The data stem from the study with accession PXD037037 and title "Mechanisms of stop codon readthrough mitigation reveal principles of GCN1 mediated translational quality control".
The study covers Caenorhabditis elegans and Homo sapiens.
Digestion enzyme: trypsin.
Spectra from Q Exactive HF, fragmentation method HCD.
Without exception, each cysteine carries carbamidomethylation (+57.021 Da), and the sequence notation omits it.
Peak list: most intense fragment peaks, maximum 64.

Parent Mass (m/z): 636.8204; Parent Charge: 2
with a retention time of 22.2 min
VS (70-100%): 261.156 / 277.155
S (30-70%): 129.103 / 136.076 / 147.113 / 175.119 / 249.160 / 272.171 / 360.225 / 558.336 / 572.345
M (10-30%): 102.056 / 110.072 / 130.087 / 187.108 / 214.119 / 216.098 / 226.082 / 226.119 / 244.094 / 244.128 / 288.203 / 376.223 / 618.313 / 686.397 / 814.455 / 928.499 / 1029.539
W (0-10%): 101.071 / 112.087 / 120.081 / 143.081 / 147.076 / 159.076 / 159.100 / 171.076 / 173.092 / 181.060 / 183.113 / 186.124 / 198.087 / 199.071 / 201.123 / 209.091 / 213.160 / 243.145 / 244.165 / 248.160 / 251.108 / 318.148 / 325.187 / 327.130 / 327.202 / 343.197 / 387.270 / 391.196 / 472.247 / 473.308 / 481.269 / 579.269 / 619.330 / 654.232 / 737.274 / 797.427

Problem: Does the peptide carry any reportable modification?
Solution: Modifications to report: none.

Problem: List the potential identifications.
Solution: ENTNQQGNVIR (prob. 0.99)

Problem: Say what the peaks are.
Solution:
* 101.07 = immonium Q
* 102.06 = a1
* 112.09 = immonium R-NH3
* 175.12 = y1
* 216.10 = a2
* 226.08 = b2-H2O
* 244.09 = b2
* 288.20 = y2
* 327.13 = b3-H2O
* 327.20 = int NVI
* 387.27 = y3
* 558.34 = y5
* 686.40 = y6
* 797.43 = y7-NH3
* 814.46 = y7
* 928.50 = y8
* 1029.54 = y9

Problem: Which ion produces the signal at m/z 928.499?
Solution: The m/z 928.499 peak is y8, meaning the last 8 residues (NQQGNVIR), charge 1+.

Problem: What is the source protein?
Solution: Leucine-rich repeat flightless-interacting protein 2 (flap-1, Q8MQ17, Caenorhabditis elegans), residues 297 to 307.

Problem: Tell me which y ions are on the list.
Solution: y1, y2, y3, y5, y6, y7, y8 and y9.

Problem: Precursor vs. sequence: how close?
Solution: By calculation the m/z is 636.8182, which means an error of +3.5 ppm.